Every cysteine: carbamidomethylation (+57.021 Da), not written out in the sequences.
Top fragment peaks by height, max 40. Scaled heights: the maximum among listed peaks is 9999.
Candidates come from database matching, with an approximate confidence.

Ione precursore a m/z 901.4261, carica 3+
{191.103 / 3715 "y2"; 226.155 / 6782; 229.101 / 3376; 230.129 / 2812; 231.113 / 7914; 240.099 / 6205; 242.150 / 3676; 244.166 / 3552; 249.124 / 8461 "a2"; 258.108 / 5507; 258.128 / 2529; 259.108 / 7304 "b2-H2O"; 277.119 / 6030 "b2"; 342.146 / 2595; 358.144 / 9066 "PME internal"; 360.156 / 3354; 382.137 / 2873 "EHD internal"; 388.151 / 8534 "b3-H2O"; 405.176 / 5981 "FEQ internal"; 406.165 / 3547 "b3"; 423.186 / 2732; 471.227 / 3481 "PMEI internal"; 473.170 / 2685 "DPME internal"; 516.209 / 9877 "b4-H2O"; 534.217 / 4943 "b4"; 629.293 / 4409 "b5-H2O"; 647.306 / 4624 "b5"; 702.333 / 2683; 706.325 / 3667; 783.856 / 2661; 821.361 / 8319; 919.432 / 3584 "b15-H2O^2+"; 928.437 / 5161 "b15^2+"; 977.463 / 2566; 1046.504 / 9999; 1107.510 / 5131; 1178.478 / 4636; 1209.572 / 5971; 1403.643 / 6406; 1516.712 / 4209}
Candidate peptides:
  EFEQIYPKPGWVEHDPMEIWAT - good
Modified residues: none | Chemical formula: C127H176N28O36S | Theoretical neutral mass: 2701.2523 Da | Explained intensity: 47% | Backbone bonds with an ion: 6 of 21 | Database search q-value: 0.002 | Termini: one end was not made by the enzyme | Order taken from the database: E1-F2, Y6-D15, P16-W20, A21-T22

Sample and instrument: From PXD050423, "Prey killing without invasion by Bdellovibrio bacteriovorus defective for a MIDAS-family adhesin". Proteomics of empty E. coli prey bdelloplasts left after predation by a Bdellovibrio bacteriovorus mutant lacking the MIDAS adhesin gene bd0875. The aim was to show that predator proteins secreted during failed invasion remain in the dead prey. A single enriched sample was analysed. Conditions of this sample: organism: Escherichia coli prey with Bdellovibrio bacteriovorus predator; strain: B. bacteriovorus HD100 Δbd0875 on E. coli S17-1; material: empty bdelloplasts enriched by Percoll gradient; genotype: predator deletion of bd0875 (MIDAS adhesin). Proteins were subjected to digestion with trypsin. Fragmentation by HCD; spectra measured on Q Exactive.